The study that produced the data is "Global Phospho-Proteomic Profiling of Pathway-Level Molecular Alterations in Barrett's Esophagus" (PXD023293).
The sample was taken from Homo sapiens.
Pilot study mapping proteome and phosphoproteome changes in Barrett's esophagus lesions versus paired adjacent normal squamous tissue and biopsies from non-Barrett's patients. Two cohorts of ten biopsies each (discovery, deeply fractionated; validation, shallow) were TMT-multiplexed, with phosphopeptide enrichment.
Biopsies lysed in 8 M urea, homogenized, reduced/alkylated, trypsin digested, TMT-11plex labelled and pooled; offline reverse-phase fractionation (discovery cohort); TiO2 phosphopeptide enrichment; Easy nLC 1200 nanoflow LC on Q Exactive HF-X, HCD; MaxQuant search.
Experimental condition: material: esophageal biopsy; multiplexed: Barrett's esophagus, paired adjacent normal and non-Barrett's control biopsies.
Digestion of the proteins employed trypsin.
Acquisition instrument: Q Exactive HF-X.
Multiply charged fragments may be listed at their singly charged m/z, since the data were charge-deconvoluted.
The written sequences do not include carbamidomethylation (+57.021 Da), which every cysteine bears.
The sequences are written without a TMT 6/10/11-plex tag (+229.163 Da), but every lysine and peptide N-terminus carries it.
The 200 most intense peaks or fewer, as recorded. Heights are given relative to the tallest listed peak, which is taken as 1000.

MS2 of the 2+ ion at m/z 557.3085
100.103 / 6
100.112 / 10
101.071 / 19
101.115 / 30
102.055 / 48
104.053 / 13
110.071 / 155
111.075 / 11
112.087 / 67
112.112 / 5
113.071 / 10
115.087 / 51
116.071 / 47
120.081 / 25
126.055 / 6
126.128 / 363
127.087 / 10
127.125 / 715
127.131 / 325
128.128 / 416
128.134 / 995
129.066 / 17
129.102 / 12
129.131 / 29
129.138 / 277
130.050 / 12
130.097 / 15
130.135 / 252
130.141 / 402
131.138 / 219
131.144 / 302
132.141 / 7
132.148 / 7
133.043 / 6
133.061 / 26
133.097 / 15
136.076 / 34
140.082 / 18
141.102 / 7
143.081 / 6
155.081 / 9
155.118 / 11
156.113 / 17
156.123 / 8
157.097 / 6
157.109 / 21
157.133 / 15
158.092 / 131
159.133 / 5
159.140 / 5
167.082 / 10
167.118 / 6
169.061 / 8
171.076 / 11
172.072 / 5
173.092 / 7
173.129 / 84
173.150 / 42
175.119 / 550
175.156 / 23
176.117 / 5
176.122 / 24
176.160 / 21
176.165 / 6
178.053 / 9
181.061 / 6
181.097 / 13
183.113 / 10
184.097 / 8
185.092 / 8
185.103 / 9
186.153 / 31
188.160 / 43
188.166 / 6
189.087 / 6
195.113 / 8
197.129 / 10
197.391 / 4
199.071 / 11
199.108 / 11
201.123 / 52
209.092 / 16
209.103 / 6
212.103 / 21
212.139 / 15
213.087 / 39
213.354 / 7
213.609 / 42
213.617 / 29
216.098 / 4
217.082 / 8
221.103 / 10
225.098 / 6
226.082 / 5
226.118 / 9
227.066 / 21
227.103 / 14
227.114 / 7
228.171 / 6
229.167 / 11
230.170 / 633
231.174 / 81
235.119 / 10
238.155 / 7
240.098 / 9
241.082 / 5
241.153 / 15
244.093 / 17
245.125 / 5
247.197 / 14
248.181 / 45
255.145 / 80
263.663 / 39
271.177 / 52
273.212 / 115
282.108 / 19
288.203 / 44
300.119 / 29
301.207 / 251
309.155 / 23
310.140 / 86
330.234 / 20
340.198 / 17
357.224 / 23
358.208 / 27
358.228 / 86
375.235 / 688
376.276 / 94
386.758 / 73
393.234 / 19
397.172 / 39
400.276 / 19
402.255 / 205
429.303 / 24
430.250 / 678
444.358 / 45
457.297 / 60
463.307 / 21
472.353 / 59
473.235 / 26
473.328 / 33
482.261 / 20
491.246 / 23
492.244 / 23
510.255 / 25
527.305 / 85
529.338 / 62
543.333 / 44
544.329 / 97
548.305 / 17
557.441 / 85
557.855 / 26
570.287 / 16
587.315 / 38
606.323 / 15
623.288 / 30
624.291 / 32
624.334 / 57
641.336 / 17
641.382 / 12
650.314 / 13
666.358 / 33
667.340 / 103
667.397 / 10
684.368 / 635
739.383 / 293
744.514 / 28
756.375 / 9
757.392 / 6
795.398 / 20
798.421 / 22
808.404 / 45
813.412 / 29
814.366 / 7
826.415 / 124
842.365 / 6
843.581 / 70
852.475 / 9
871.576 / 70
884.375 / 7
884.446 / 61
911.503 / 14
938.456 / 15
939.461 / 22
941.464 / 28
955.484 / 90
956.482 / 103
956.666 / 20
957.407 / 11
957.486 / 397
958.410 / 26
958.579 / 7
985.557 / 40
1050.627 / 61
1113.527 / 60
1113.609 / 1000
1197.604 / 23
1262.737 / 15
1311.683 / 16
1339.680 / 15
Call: AEPPDSLR
Chance of being right: 95%
Alternatives: -
Modified residues: only the fixed ones
Molecular formula: C45[13C]4H81N12[15N]O16
Error: -0.4 ppm
Explained intensity: 74%
Cleavages seen: 6 of 7
From protein: Maestro heat-like repeat-containing protein family member 1 (MROH1, Q8NDA8)
Residues: 830-837
Species: Homo sapiens
Fragment ions: 102.055: imm. E | 112.087: imm. R-NH3 | 126.128: reporter | 127.125: reporter | 127.131: reporter | 128.128: reporter | 128.134: reporter | 129.131: reporter | 129.138: reporter | 130.135: reporter | 130.141: reporter | 131.138: reporter | 131.144: reporter | 132.141: reporter isotope | 132.148: reporter isotope | 157.109: y1-H2O | 158.092: y1-NH3 | 167.118: int. PP-CO | 173.129: int. SL-CO | 175.119: y1 | 176.122: y1 isotope | 183.113: int. SL-H2O | 185.092: int. PD-CO | 195.113: int. PP | 199.108: int. EP-CO | 201.123: int. SL | 209.092: int. EP-H2O | 213.087: int. PD | 227.103: int. EP | 230.170: whole tag | 231.174: whole tag isotope | 271.177: y2-NH3 | 273.212: a1 | 282.108: int. PDS-H2O | 288.203: y2 | 300.119: int. PDS | 301.207: b1 | 310.140: int. PPD | 357.224: y3-H2O | 358.208: y3-NH3 | 375.235: y3 | 397.172: int. PPDS | 402.255: a2 | 430.250: b2 | 473.235: y4-NH3 | 510.255: int. PPDSL | 527.305: b3 | 548.305: precursor-H2O++ | 570.287: y5-NH3 | 587.315: y5 | 666.358: y6-H2O | 667.340: y6-NH3 | 684.368: y6 | 739.383: b5 | 795.398: y7-H2O | 798.421: a6 | 808.404: b6-H2O | 813.412: y7 | 826.415: b6 | 1113.609: precursor